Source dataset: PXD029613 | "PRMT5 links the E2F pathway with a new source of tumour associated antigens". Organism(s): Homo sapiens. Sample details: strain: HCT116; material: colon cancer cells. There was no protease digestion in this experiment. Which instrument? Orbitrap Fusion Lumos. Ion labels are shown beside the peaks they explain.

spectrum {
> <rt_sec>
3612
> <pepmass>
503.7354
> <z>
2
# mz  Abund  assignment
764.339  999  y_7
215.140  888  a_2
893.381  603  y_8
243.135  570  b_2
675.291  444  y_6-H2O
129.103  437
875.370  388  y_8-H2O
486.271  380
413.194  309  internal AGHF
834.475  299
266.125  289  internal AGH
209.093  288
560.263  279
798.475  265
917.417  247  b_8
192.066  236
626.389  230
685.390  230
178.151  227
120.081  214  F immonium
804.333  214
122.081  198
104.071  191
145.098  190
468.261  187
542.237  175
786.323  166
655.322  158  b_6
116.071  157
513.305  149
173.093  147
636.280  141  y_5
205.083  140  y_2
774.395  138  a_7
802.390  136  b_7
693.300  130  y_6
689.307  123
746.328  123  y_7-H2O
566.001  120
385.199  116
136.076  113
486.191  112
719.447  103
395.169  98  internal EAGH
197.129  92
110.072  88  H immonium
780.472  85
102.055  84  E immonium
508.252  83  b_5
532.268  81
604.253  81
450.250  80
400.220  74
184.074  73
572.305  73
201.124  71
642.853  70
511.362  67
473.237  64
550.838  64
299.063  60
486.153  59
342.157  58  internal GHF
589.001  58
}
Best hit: LEAGHFFDA - 99%
Modifications: none; Calculated mass: 1005.4556 Da; Explained intensity: 49%; Protein match: Solute carrier family 26 member 6 (SLC26A6, Q9BXS9); Order not fixed by the main ion series: none